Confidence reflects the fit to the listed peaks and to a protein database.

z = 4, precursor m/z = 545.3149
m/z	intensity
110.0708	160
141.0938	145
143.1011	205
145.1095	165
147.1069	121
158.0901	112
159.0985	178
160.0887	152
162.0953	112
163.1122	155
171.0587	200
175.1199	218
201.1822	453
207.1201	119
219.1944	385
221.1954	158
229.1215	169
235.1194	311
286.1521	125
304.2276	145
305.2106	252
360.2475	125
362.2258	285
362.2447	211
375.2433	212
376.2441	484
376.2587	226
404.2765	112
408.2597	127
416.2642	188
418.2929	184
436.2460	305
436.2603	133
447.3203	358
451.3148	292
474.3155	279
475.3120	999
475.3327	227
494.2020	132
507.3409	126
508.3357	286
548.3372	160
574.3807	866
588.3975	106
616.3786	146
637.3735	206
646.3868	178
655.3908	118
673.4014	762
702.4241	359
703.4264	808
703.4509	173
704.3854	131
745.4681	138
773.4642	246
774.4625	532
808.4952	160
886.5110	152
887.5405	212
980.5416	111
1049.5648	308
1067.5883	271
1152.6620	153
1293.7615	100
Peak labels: 110.0708 -> imm(H) | 158.0901 -> y1-17 | 175.1199 -> y1 | 286.1521 -> y2-17 | 305.2106 -> intact tag | 416.2642 -> y3 | 447.3203 -> a2 | 475.3120 -> b2 | 548.3372 -> y10-17^2 | 574.3807 -> b3 | 616.3786 -> y5 | 655.3908 -> y6-18 | 673.4014 -> y6 | 808.4952 -> b5 | 886.5110 -> y8 | 1049.5648 -> b8-17
Plausible peptides:
  (itraq8)-GLVPHNGSLINVGSLLQR (prob. 90%)
Theoretical neutral mass: 2177.2587 Da; Share of listed intensity explained: 32%; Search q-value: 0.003; Taxon: Mus musculus; Precursor neutral mass: 2177.230 Da

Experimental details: Taxonomy: Mus musculus. Sample details: material: cultured fibroblast cells; time: 24 h treatment; medium: DMEM with 10% fetal bovine serum; mixed in run: normal NIH-3T3 and Ras-transformed NIH-3T3 cells treated with vehicle (DMSO), geldanamycin, PU-H71 or pochoxime A. Digest: trypsin. Data were collected on TripleTOF 5600.